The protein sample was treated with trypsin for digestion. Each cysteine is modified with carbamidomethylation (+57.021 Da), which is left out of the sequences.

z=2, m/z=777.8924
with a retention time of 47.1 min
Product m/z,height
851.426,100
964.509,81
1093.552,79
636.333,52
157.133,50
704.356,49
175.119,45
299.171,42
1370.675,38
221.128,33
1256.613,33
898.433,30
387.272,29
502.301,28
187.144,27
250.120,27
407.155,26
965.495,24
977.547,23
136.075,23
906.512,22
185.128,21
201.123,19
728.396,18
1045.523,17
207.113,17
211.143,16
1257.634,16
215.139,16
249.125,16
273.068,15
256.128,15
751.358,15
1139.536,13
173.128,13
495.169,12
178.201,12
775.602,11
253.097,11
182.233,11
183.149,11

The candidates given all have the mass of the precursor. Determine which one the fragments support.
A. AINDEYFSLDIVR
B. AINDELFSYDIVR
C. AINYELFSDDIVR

Select C (AINYELFSDDIVR). How many b and y ions does each candidate match? 7 for A, 7 for B and 11 for C.

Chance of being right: 0.99
Peak annotations: y1 +R (175.119); y3 +IV (387.272); y4 +D (502.301); y8 (964.509); y9 +E (1093.552); y10 +Y (1256.613); y11 +N (1370.675); b2 +AI (185.128); b3 +N (299.171); b6 +YEL (704.356); b7 +F (851.426); a2 (157.133); internal NYE (407.155); imm. Y (136.075)